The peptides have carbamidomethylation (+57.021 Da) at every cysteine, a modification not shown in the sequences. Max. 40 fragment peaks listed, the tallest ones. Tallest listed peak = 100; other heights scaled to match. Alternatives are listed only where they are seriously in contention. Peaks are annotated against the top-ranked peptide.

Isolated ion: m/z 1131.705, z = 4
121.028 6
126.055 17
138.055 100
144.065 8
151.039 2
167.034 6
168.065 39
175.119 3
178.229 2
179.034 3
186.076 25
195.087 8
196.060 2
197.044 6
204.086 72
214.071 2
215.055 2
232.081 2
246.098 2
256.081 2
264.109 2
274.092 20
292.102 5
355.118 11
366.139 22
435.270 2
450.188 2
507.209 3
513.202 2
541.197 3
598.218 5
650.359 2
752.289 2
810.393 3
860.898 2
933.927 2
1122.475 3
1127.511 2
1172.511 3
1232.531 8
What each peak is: nothing assigned
Sequences that fit: no reliable match
Precursor neutral mass: 4522.791 Da

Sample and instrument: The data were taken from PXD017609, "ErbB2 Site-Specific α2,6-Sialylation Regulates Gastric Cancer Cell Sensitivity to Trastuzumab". This one is from Homo sapiens. Sample details: material: ErbB2 immunoprecipitate, gel band. Peptides were produced with trypsin as the protease. Instrument = Orbitrap Fusion; fragmentation = HCD.